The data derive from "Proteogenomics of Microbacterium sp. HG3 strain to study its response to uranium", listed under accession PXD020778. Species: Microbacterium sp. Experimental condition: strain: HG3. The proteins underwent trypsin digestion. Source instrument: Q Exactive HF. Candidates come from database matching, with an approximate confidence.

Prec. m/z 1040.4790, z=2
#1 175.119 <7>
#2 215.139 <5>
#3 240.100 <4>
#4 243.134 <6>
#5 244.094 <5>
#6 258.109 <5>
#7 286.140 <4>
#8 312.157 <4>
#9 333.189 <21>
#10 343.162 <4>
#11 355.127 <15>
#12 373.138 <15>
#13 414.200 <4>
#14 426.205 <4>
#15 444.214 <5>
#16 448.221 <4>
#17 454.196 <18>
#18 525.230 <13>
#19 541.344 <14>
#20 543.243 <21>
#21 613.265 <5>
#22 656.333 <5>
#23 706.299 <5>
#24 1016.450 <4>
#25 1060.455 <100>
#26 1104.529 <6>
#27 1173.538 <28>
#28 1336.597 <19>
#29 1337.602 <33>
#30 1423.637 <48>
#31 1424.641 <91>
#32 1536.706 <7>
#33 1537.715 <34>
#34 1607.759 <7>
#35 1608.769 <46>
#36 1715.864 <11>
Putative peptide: EGADVAISYLPQEEEDASR picked at isotope +1
Certainty: 90%
Formula: C87H135N23O36
Observed mass: 2078.943 Da (M+1 peak)
Assigned peaks: 175.119 [y1] | 240.100 [b3-H2O] | 244.094 [GAD internal] | 258.109 [b3] | 286.140 [ADV internal] | 333.189 [y3] | 343.162 [GADV internal] | 355.127 [b4-H2O] | 373.138 [b4] | 448.221 [y4] | 454.196 [b5-H2O] | 525.230 [b6-H2O] | 543.243 [b6] | 656.333 [b7] | 706.299 [y6] | 1060.455 [y9] | 1173.538 [y10] | 1336.597 [y11] | 1337.602 [y11 iso1] | 1423.637 [y12] | 1424.641 [y12 iso1] | 1536.706 [y13] | 1537.715 [y13 iso1] | 1607.759 [y14] | 1608.769 [y14 iso1]